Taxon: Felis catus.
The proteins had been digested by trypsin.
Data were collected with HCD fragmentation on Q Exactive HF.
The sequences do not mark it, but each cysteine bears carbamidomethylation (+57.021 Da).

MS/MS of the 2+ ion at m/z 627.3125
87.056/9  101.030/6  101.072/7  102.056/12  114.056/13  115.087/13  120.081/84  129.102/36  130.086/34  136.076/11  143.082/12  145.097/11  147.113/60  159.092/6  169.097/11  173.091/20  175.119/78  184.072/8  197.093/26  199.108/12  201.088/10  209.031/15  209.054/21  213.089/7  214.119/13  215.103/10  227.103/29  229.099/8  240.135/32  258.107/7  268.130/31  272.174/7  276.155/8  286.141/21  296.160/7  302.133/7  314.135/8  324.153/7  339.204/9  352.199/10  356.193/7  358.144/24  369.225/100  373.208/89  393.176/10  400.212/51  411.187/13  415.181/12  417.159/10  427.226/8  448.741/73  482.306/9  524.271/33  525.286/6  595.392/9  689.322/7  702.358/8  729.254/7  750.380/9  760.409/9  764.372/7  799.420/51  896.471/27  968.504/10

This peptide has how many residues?
Peptide length = 11 residues.

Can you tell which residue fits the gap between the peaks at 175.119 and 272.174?
The difference is 97.055, which corresponds to proline (P), residue mass 97.053.

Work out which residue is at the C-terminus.
R = arginine.

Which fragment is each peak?
175.119: y1
272.174: y2
369.225: y3
482.306: y4
595.392: y5
968.504: y8
114.056: b1
215.103: b2
286.141: b3
415.181: b4
352.199: y3-NH3
197.093: b2-H2O
268.130: b3-H2O
302.133: int. TAE
417.159: int. TAED
102.056: E immonium

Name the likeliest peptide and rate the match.
[+42.0106]-ATAEDELLPPR (fairly high)

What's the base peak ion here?
You are looking at y3 at m/z 369.225, which corresponds to the last 3 residues (PPR), charge 1+.